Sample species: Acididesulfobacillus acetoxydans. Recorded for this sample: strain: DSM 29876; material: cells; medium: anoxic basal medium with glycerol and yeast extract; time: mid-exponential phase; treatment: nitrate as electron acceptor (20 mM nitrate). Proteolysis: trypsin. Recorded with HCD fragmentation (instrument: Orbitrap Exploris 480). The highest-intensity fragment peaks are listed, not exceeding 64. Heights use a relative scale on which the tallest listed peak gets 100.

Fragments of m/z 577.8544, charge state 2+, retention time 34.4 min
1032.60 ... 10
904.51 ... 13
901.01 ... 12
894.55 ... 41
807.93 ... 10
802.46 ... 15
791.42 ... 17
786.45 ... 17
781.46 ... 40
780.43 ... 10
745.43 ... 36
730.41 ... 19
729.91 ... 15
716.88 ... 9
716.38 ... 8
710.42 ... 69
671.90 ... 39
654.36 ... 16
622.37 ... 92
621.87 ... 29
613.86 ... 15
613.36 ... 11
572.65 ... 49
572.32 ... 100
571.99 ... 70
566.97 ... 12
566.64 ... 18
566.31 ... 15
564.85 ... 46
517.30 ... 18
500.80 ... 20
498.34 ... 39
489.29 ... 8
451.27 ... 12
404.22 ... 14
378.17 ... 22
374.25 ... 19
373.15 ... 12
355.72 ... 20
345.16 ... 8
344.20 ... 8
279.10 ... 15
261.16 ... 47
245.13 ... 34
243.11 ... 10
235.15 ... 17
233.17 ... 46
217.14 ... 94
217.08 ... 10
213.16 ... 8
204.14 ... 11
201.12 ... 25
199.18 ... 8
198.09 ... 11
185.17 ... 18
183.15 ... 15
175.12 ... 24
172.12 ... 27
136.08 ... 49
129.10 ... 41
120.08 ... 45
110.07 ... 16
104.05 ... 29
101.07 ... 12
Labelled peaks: 120.08 (imm F) | 175.12 (y1) | 233.17 (a2) | 261.16 (b2) | 355.72 (y6++) | 374.25 (b3) | 498.34 (y4) | 710.42 (y6) | 781.46 (y7) | 894.55 (y8)
Suggested sequence: LFLAPDIPLR - 99%
Modified residues: none | Elemental formula: C56H91N13O13 | Monoisotopic mass: 1153.6859 Da | Error: +7.2 ppm | Bond coverage: 5 of 9 | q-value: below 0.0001 | Organism: Acididesulfobacillus acetoxydans | Residues whose order the peaks leave open: L1-F2, P5-D6, I7-L9
Probably mixed in: MLVYDIISEPIKIHHLAEGK, charge 4, m/z 577.32; its peaks: 204.14 (y2) | 245.13 (b2) | 344.20 (b3) | 404.22 (y4) | 517.30 (y5) | 654.36 (y6) | 791.42 (y7) | 904.51 (y8) | 1032.60 (y9)